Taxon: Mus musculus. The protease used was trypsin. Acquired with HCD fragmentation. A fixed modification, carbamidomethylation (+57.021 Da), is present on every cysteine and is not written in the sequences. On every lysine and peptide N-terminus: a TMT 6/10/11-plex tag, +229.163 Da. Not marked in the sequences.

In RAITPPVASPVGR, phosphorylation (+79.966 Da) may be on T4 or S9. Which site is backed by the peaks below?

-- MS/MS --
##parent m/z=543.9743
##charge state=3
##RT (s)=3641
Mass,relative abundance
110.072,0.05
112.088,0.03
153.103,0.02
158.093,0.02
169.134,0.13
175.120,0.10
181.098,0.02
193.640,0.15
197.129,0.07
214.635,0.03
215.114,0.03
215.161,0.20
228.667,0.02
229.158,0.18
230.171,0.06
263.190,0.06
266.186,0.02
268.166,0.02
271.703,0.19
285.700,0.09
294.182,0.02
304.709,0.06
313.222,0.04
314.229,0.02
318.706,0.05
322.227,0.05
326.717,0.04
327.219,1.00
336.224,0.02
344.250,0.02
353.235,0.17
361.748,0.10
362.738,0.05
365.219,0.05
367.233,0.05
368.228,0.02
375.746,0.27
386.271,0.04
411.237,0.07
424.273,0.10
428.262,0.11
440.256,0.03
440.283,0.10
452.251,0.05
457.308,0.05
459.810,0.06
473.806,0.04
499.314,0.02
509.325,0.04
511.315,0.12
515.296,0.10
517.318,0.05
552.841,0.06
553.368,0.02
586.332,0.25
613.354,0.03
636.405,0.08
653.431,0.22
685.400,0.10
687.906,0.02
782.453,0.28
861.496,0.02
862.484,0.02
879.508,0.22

Modified at T4: RAIT[+79.9663]PPVASPVGR. A modification at T4 accounts for y6 at 586.332, y8 at 782.453 and y9 at 879.508, whereas one at S9 does not.

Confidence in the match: confident, 99%
Ions assigned:
327.219 → b4-H3PO4^2+
782.453 → y8
375.746 → b5-H3PO4^2+
586.332 → y6
879.508 → y9
653.431 → b4-H3PO4
229.158 → b2^2+
193.640 → b1^2+
169.134 → PV-CO internal
511.315 → precursor-H3PO4^3+
428.262 → y4
424.273 → b6-H3PO4^2+
440.283 → b2-NH3
685.400 → y7
515.296 → y5
175.120 → y1
285.700 → b3^2+
197.129 → PV internal
411.237 → y4-NH3
552.841 → b9-H3PO4^2+
230.171 → cleaved tag
365.219 → PPVA internal
452.251 → PPVAS internal
457.308 → b2
509.325 → b8-H3PO4^2+
386.271 → b1
473.806 → b7-H3PO4^2+
215.114 → y2-NH3
112.088 → Imm-R-NH3
214.635 → y4^2+
440.256 → y9^2+
268.166 → PVA internal
553.368 → b3-NH3
294.182 → PPV internal
862.484 → y9-NH3
158.093 → y1-NH3
861.496 → y9-H2O